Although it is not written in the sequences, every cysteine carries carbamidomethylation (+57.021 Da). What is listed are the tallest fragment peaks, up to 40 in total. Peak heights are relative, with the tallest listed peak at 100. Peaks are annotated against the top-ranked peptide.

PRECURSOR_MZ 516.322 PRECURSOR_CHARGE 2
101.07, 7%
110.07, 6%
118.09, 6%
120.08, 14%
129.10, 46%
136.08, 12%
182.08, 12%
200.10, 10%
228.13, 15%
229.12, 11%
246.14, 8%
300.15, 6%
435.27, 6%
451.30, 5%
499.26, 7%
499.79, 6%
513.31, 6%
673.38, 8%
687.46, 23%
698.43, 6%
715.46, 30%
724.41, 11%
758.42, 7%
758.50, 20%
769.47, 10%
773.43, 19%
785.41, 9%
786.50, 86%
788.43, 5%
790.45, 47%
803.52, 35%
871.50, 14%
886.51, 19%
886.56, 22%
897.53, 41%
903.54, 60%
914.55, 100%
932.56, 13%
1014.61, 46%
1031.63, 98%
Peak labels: y1 at 118.09; y2 at 246.14; y7 at 790.45; y8 at 903.54; b6 at 715.46; b7 at 786.50; b8 at 914.55; y2-H2O at 228.13; y2-NH3 at 229.12; y3-NH3 at 300.15; y7-NH3 at 773.43; y8-NH3 at 886.51; b6-NH3 at 698.43; b7-NH3 at 769.47; b8-NH3 at 897.53; a6 at 687.46; a7 at 758.50; a8 at 886.56; prec at 1031.63; int(AQ) at 200.10; imm(Q) at 101.07; imm(F) at 120.08
Potential peptides:
1) KLARFVAQV [99%]
Mods: none
Theoretical neutral mass: 1030.6287 Da
Matched intensity: 72%
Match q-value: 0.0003
Source protein: SURP and G-patch domain-containing protein 2 (SUGP2, Q8IX01)
Location: 790-798
Residues whose order the peaks leave open: A3-V6

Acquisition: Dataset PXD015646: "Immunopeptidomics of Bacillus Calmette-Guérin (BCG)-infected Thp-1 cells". PMA-differentiated THP-1 cells infected with BCG-GFP; lysis, immunoprecipitation with W6/32 (HLA class I), acid elution, RP-HPLC cleanup into two pooled fractions (odd/even); nanoLC-MS/MS on Orbitrap Fusion Lumos, HCD, searched with no enzyme specificity. These are peptides measured without any protease digest. Mass spectrometer used: Orbitrap Fusion Lumos.